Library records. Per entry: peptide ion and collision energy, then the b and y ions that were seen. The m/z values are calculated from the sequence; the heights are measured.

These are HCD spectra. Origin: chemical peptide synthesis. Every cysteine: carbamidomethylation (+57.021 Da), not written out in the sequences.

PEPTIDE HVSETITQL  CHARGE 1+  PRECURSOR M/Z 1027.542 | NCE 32
237.1346	100	b2
260.1605	5	y2
324.1666	16	b3
361.2082	10	y3
453.2092	28	b4
554.2569	42	b5
667.3409	28	b6
768.3887	14	b7
896.4472	15	b8

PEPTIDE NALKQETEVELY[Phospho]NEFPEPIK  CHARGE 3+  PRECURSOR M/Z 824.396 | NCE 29
147.1128	29	y1
186.0873	12	b2
260.1969	6	y2
299.1714	11	b3
357.2496	64	y3
457.7325	13	b8(2+)
507.2667	10	b9(2+)
555.3250	4	b5
571.7880	26	b10(2+)
583.3450	100	y5
665.3099	15	y10(2+)
684.3675	16	b6
729.8312	4	y11(2+)
730.4134	62	y6
749.8449	7	b12(2+)
785.4152	6	b7
859.4560	21	y7
871.3876	13	b14(2+)
914.4578	50	b8
973.4989	46	y8
1013.5262	27	b9
1087.0087	6	y17(2+)
1142.5688	47	b10
1143.5507	17	y18(2+)
1216.5286	52	y9
1255.6528	11	b11
1329.6127	24	y10
1458.6553	7	y11

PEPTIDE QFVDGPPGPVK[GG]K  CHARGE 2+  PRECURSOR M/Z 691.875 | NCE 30
147.1128	19	y1
276.1343	40	b2
370.2267	4	y6(2+)
375.2027	23	b3
389.2507	35	y2
418.7531	42	y7(2+)
447.2638	17	y8(2+)
488.3191	2	y3
490.2296	5	b4
504.7773	8	y9(2+)
547.2511	5	b5
554.3115	5	y10(2+)
585.3719	24	y4
618.8222	2	b11(2+)
627.8457	3	y11(2+)
642.3933	24	y5
739.4461	75	y6
798.3781	2	b8
836.4988	89	y7
893.5203	100	y8
994.4993	4	b10
1008.5472	74	y9
1107.6157	56	y10
1236.6372	3	b11
1254.6841	3	y11

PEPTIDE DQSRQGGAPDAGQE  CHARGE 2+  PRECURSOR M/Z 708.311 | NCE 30
148.0604	3	y1
244.0928	8	b2
276.1190	11	y2
333.1405	9	y3
400.6859	1	b8(2+)
404.1776	6	y4
449.2123	2	b9(2+)
487.2259	9	b4
506.7258	9	b10(2+)
542.2443	13	b11(2+)
570.7551	9	b12(2+)
615.2845	7	b5
616.2573	54	y6
634.7844	6	b13(2+)
672.3060	6	b6
687.2944	4	y7
729.3275	10	b7
800.3646	100	b8
897.4173	3	b9
1012.4443	29	b10
1083.4813	29	b11
1085.4971	2	y11
1140.5028	21	b12
1172.5291	6	y12
1268.5614	2	b13

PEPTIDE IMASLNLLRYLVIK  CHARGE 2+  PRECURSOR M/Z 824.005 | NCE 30
147.1128	68	y1
245.1318	35	b2
260.1969	90	y2
316.1689	9	b3
359.2653	30	y3
506.8022	39	b9(2+)
516.2850	4	b5
588.3339	59	b10(2+)
635.4127	5	y5
644.8759	24	b11(2+)
666.4241	16	y11(2+)
694.4102	17	b12(2+)
701.9427	30	y12(2+)
767.4629	28	y13(2+)
791.5138	5	y6
904.5978	21	y7
1012.5972	16	b9
1017.6819	6	y8
1131.7249	31	y9
1175.6605	38	b10
1244.8090	17	y10
1288.7446	41	b11
1331.8409	20	y11
1387.8130	100	b12
1402.8781	30	y12
1500.8971	35	b13

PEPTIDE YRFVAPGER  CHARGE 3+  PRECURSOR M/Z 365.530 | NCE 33
175.1190	31	y1
229.6215	31	y4(2+)
320.1717	42	b2
361.1830	51	y3
458.2358	100	y4
466.2591	3	y8(2+)
467.2401	41	b3
529.2729	7	y5
566.3085	37	b4
637.3456	10	b5

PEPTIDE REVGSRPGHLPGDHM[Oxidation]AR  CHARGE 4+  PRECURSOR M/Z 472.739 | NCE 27
265.6288	11	y4(2+)
326.1739	6	b9(3+)
343.1906	6	b6(2+)
363.8686	6	b10(3+)
393.1915	6	y3
400.1794	83	y7(2+)
453.5690	17	b13(3+)
453.8948	11	y12(3+)
488.7572	72	b9(2+)
530.2504	11	y4
545.2993	100	b10(2+)
622.3364	6	b12(2+)
679.8499	22	b13(2+)
680.3386	17	y12(2+)
702.2988	6	y6
799.3516	17	y7

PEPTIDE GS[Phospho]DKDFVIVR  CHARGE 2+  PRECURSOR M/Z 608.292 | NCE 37
175.1190	27	y1
274.1874	12	y2
387.2714	26	y3
438.7687	7	y7(2+)
486.3398	33	y4
633.4083	75	y5
748.4352	100	y6
876.5302	12	y7

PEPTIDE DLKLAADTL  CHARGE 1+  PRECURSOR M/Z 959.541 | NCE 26
229.1183	3	b2
233.1496	3	y2
348.1765	2	y3
357.2133	22	b3
470.2973	94	b4
541.3344	90	b5
603.3348	31	y6
612.3715	71	b6
727.3985	100	b7
731.4298	31	y7
828.4462	64	b8
844.5139	31	y8

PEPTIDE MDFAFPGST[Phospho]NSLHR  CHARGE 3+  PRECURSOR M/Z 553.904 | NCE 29
175.1190	8	y1
247.0747	27	b2
312.1779	4	y2
394.1431	13	b3
425.2619	3	y3
465.1802	6	b4
512.2939	4	y4
524.7322	100	y9(2+)
598.2664	26	y10(2+)
626.3369	6	y5
633.7850	5	y11(2+)
707.3192	5	y12(2+)
764.8326	2	y13(2+)
1048.4572	24	y9

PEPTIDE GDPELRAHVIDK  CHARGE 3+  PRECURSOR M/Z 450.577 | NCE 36
147.1128	57	y1
173.0557	31	b2
262.1397	100	y2
375.2238	36	y3
419.7483	2	y7(2+)
474.2922	13	y4
476.2903	33	y8(2+)
540.8116	39	y9(2+)
589.3380	22	y10(2+)
682.3882	2	y6
739.3734	1	b7
951.5734	5	y8
1080.6160	2	y9

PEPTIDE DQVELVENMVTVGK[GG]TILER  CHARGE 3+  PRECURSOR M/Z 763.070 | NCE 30
175.1190	6	y1
244.0928	100	b2
304.1616	7	y2
343.1612	25	b3
417.2456	10	y3
437.2613	1	y6(2+)
465.7720	4	y7(2+)
472.2038	14	b4
515.3062	4	y8(2+)
530.3297	6	y4
565.8300	6	y9(2+)
585.2878	9	b5
615.3643	3	y10(2+)
631.3774	14	y5
680.8845	2	y11(2+)
684.3563	4	b6
737.9059	6	y12(2+)
802.4272	14	y13(2+)
813.3989	1	b7
851.9614	16	y14(2+)
873.5153	8	y6
908.5035	13	y15(2+)
927.4418	3	b8
930.5367	52	y7
973.0248	17	y16(2+)
1022.5590	12	y17(2+)
1029.6051	16	y8
1058.4823	3	b9
1130.6528	45	y9
1229.7212	17	y10
1360.7617	5	y11
1474.8046	4	y12
1603.8472	3	y13

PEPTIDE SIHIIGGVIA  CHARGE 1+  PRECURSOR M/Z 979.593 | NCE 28
338.1823	80	b3
451.2664	100	b4
529.3344	5	y6
564.3504	52	b5
621.3719	20	b6
642.4185	3	y7
678.3933	33	b7
777.4617	79	b8
779.4774	14	y8
890.5458	38	b9